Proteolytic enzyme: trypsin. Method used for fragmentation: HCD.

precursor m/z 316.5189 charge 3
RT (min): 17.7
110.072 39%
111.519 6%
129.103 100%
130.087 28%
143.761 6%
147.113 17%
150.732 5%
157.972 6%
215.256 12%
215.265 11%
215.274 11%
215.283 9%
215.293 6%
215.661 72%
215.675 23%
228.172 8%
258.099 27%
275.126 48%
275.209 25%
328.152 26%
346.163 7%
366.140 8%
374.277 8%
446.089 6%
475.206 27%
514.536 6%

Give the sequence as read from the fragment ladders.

The precursor appears at m/z 316.5189 with charge 3+; its neutral mass is 946.535 Da.

y series, read from the C-terminus, beginning at water plus a proton (19.018):
y1 147.113: +128.095 = K
y2 275.209: +128.096 = K
y3 374.277: +99.068 = V
MH+ minus the last y ion: 573.27 = a stretch that the mass alone does not identify

b ladder, read from the N-terminal end, beginning with a proton (1.007):
b2 275.126: +274.119 = tentatively H + H
b3 346.163: +71.037 = A
b4 475.206: +129.043 = E

b 475.206 plus y 374.277 differs from the neutral mass plus two protons by 99.07 = V

Reading, N- to C-terminus: (274.119 Da)AEVVKK (unresolved stretches are given as masses).

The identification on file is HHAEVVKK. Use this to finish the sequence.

HH weighs 274.118, for the gap of 274.119.
The whole peptide comes to 946.535 Da, against 946.535 measured.

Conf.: confident, 99%
Marked peaks: 147.11 is y1, 275.21 is y2, 374.28 is y3, 275.13 is b2, 346.16 is b3, 475.21 is b4, 129.10 is y1-18, 130.09 is y1-17, 328.15 is b3-18, 228.17 is VK internal, 110.07 is immonium H